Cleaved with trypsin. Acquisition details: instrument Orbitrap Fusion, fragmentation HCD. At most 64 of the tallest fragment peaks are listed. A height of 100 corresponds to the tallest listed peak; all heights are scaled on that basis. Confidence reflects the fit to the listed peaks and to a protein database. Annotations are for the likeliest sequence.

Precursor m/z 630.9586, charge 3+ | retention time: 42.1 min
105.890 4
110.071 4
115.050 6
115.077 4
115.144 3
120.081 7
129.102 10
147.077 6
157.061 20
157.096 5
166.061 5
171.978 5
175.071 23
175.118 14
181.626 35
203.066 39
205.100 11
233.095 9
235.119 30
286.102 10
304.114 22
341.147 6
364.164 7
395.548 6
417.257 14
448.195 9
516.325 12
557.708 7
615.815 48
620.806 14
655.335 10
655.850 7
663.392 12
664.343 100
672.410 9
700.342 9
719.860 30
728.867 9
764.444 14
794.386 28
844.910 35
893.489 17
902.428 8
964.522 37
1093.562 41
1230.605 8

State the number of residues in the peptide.
Number of residues: 16.

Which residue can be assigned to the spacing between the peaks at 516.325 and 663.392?
The spacing of 147.067 matches phenylalanine (F), whose residue mass is 147.068.

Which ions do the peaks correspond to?
175.12 = y1 +R | 417.26 = y3 +NK | 516.33 = y4 +V | 663.39 = y5 +F | 764.44 = y6 +T | 893.49 = y7 +E | 964.52 = y8 +A | 1093.56 = y9 +E | 1230.61 = y10 +H | 615.82 = y10^2 | 664.34 = y11^2 +P | 728.87 = y12^2 +E | 794.39 = y13^2 +M | 844.91 = y14^2 +T | 902.43 = y15^2 +D | 203.07 = b2 +SD | 304.11 = b3 +T | 655.34 = y11-18^2 | 719.86 = y12-18^2 | 286.10 = b3-18 | 175.07 = a2 | 205.10 = int(TM-28) | 233.10 = int(TM) | 235.12 = int(PH) | 364.16 = int(EPH) | 110.07 = immonium H | 120.08 = immonium F

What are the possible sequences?
SDTMEPHEAETFVNKR (confidence 0.99)

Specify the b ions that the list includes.
b2 and b3.